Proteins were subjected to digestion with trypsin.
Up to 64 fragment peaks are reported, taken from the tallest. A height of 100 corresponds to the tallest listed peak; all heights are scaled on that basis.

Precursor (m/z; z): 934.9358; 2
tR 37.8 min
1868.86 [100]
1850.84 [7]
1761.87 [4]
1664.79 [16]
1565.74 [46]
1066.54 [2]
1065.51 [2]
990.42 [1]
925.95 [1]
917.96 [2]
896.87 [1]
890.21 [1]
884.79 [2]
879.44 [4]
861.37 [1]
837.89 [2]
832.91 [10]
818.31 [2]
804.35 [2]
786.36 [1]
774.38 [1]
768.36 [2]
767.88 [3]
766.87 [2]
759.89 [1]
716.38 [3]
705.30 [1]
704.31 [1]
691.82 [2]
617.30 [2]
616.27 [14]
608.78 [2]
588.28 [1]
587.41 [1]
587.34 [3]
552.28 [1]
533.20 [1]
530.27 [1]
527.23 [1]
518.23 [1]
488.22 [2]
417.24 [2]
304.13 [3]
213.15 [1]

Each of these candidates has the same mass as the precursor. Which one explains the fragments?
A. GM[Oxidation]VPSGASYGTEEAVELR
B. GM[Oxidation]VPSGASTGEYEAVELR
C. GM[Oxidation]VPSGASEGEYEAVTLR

Candidate B: GM[Oxidation]VPSGASTGEYEAVELR.

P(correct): 99%
Annotation: 304.13 is b(3), 417.24 is y(3), 488.22 is b(5), 527.23 is b(6)-H2O, 552.28 is b(7)-CH4SO, 587.34 is y(5), 588.28 is a(7), 616.27 is b(7), 716.38 is y(6), 774.38 is y(15)-H2O^2, 786.36 is b(9)-H2O, 804.35 is b(9), 832.91 is y(16)^2, 861.37 is b(10), 879.44 is y(7), 990.42 is b(11), 1065.51 is y(9), 1565.74 is y(15), 1664.79 is y(16), 1868.86 is precursor